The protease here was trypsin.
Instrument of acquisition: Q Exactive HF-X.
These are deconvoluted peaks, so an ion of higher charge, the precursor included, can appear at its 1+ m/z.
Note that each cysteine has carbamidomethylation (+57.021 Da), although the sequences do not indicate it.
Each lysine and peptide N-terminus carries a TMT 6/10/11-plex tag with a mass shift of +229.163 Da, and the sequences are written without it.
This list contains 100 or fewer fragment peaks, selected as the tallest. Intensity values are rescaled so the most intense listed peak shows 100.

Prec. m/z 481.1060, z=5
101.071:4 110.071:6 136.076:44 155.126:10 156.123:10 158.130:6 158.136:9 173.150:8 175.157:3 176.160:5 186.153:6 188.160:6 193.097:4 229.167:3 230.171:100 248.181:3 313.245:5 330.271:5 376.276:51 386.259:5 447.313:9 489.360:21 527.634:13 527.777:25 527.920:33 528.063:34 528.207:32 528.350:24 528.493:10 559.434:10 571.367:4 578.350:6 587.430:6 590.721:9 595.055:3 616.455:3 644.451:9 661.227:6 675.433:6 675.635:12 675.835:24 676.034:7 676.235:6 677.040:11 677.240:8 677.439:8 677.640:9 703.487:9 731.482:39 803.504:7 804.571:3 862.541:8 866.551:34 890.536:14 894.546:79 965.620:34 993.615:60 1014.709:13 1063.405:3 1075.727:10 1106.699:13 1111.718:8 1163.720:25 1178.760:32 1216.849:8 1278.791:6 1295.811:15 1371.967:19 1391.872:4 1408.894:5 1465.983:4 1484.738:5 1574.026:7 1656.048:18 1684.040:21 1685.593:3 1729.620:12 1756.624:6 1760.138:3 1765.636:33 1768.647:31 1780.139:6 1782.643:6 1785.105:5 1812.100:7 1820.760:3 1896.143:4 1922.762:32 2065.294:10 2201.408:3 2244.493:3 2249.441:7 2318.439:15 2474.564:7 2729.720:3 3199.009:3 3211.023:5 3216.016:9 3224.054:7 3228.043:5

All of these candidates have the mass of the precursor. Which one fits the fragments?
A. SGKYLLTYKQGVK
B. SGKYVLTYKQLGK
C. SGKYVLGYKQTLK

Answer: C

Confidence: 99%
Peaks accounted for: {"376.276": "y1+", "489.360": "y2+", "1075.727": "y5+", "1295.811": "y7+", "1408.894": "y8+", "731.482": "b3+", "894.546": "b4+", "993.615": "b5+", "1106.699": "b6+", "1163.720": "b7+", "1684.040": "b9+", "1812.100": "b10+", "1278.791": "y7-NH3+", "1391.872": "y8-NH3+", "703.487": "a3+", "866.551": "a4+", "965.620": "a5+", "1656.048": "a9+", "578.350": "internal GKY", "101.071": "Q immonium", "136.076": "Y immonium", "230.171": "cleaved tag"}